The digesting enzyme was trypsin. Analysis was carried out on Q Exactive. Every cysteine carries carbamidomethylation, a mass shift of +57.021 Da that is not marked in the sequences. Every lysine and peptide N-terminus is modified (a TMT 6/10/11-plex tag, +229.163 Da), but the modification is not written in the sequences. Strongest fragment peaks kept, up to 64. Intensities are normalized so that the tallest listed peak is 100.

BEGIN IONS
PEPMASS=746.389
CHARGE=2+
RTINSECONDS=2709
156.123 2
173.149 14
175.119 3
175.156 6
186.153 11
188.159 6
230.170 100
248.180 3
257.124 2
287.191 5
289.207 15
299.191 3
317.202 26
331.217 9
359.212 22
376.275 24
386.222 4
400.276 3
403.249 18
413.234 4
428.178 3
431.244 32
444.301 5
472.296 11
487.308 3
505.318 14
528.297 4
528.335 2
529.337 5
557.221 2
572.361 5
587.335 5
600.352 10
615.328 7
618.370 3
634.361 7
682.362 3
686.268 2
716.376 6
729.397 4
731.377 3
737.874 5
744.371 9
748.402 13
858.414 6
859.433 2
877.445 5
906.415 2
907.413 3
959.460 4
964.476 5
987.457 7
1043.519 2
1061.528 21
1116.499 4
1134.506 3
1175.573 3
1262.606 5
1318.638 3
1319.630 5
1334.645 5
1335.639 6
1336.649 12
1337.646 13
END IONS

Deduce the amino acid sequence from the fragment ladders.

Since the precursor at m/z 746.389 has charge 2+, its neutral mass is 1490.763 Da.

y ions in order from the C-terminus, measured from water plus a proton (19.018):
y1 376.275: +357.257 = K(+229.16)
y2 505.318: +129.043 = E
y3 634.361: +129.043 = E
y4 748.402: +114.041 = N
y5 877.445: +129.043 = E
y6 964.476: +87.031 = S
y7 1061.528: +97.052 = P
y8 1175.573: +114.045 = N
Intact peptide (MH+) less the final y ion: 316.20 = S with the terminal +229.16

The b series goes from the N-terminus, and its starting value is a proton (1.007):
b1 317.202: +316.195 = S with the terminal +229.16
b2 431.244: +114.042 = N
b3 528.297: +97.053 = P
b4 615.328: +87.031 = S
b5 744.371: +129.043 = E
b6 858.414: +114.043 = N
b7 987.457: +129.043 = E
b8 1116.499: +129.042 = E
Taking water and the last b ion from MH+ leaves 357.26 = K(+229.16)

The match is the peptide SNPSENEEK. Its calculated mass is 1490.762 Da.

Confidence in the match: secure
Assignments:
m/z 376.275: y1
m/z 505.318: y2
m/z 634.361: y3
m/z 748.402: y4
m/z 877.445: y5
m/z 964.476: y6
m/z 1061.528: y7
m/z 1175.573: y8
m/z 317.202: b1
m/z 431.244: b2
m/z 528.297: b3
m/z 615.328: b4
m/z 744.371: b5
m/z 858.414: b6
m/z 987.457: b7
m/z 1116.499: b8
m/z 487.308: y2-18
m/z 731.377: y4-17
m/z 859.433: y5-18
m/z 1043.519: y7-18
m/z 413.234: b2-18
m/z 289.207: a1
m/z 403.249: a2
m/z 587.335: a4
m/z 716.376: a5
m/z 959.460: a7
m/z 737.874: precursor-17^2+
m/z 428.178: int. NPSE
m/z 557.221: int. PSENE
m/z 230.170: intact tag